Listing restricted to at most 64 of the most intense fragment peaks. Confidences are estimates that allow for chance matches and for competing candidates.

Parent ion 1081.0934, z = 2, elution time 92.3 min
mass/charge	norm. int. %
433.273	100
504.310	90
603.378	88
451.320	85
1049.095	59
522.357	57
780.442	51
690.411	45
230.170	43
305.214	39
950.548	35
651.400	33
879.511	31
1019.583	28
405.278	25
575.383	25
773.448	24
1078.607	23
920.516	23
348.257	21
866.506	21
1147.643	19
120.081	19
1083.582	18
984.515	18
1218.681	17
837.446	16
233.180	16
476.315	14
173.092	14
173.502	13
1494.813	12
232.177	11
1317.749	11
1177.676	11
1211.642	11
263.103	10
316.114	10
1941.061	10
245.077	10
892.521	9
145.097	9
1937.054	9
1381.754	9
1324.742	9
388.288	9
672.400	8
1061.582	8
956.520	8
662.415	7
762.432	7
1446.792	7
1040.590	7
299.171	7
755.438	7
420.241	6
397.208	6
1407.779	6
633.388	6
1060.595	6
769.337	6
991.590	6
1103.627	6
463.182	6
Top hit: (+304.21)-QAVSM(+15.99)FVQAVEEAK(+304.21) (confidence 99%)
PTMs: a TMTpro tag on the N-terminus, oxidation on M5 and a TMTpro tag on K14
Chemical formula: C83[13C]14H159N19[15N]4O29S
Calculated mass: 2160.1746 Da
Precursor error: -1.1 ppm
From protein: Alpha-aminoadipic semialdehyde dehydrogenase (Aldh7a1, Q64057)
Precursor neutral mass: 2160.172 Da
Identified fragments:
120.08: Imm-F
299.17: internal VQA
305.21: tag ion
405.28: a1
433.27: b1
451.32: y1
476.32: a2
504.31: b2
522.36: y2
575.38: a3
603.38: b3
633.39: y3-18
651.40: y3
662.42: a4
672.40: b4-18
690.41: b4
762.43: y4-18
773.45: b5-64
780.44: y4
837.45: b5
879.51: y5
920.52: b6-64
950.55: y6
956.52: a6
984.52: b6
1019.58: b7-64
1049.10: p-64^2+
1060.60: y7-18
1061.58: y7-17
1078.61: y7
1083.58: b7
1147.64: b8-64
1177.68: y8
1211.64: b8
1218.68: b9-64
1317.75: b10-64
1324.74: y9
1381.75: b10
1407.78: y10-64
1446.79: b11-64
1494.81: y11-64

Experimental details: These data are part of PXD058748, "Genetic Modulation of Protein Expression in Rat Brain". Organism: Rattus norvegicus. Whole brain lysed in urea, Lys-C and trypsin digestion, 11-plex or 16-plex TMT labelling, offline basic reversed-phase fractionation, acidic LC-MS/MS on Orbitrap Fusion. Recorded for this sample: material: whole brain. The protein sample was treated with trypsin for digestion. Data were collected with HCD fragmentation on Orbitrap Fusion.